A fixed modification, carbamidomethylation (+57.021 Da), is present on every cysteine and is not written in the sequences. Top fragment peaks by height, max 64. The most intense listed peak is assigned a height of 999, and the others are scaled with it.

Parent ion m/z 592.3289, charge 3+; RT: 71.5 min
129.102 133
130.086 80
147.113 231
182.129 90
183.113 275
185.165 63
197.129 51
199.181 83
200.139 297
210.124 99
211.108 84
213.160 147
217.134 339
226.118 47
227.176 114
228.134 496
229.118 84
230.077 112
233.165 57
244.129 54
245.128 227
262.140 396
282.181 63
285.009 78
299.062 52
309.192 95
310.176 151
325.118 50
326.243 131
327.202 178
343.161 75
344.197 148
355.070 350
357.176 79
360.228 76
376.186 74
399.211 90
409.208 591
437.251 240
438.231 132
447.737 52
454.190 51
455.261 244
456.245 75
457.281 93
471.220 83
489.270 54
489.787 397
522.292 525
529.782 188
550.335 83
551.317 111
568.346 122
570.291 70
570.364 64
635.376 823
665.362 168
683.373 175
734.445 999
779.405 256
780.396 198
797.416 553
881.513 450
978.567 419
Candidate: QVVQLDNPFVLLFDK (very strong)
PTMs: none
Ions assigned: 734.445 = y6 | 635.376 = y5 | 409.208 = y3 | 797.416 = b7 | 522.292 = y4 | 228.134 = b2 | 881.513 = y7 | 978.567 = y8 | 489.787 = y8++ | 262.140 = y2 | 217.134 = internal PF-CO | 200.139 = a2 | 779.405 = b7-H2O | 455.261 = b4 | 437.251 = b4-H2O | 147.113 = y1 | 245.128 = internal PF | 780.396 = b7-NH3 | 327.202 = b3 | 683.373 = b6 | 665.362 = b6-H2O | 310.176 = b3-NH3 | 344.197 = internal PFV | 213.160 = internal VL | 129.102 = y1-H2O | 438.231 = b4-NH3 | 326.243 = internal VLL | 568.346 = b5 | 227.176 = internal LL | 230.077 = internal DN | 551.317 = b5-NH3 | 210.124 = b2-H2O | 309.192 = b3-H2O | 457.281 = internal PFVL | 229.118 = internal LD | 211.108 = b2-NH3 | 471.220 = internal QLDN | 550.335 = b5-H2O | 199.181 = internal LL-CO | 130.086 = y1-NH3 | 357.176 = internal QLD | 360.228 = internal FVL | 456.245 = internal VQLD | 343.161 = internal LDN | 376.186 = internal LFD | 570.364 = internal PFVLL | 185.165 = internal VL-CO | 244.129 = y2-H2O | 489.270 = internal LLFD

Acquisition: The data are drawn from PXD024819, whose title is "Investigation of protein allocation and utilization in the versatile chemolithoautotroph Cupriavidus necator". The sample derives from Cupriavidus necator H16. The study asks how the chemolithoautotroph Cupriavidus necator H16 allocates its proteome across growth conditions. Cells were grown in chemostats limited by fructose, formate, succinate or ammonium, with the dilution (growth) rate raised stepwise from 0.05 to 0.25 per hour. Steady-state proteomes were quantified label-free and used to constrain a resource balance analysis model. The sample: strain: H16 (DSM 428); genome: GCA_000009285.2; material: whole cells; setting: chemostat steady state; medium: minimal medium, ammonium limitation (fructose carbon source); dilution rate: 0.25 per hour. Digestion enzyme: trypsin. Fragmentation was carried out by HCD, with Q Exactive HF as the instrument.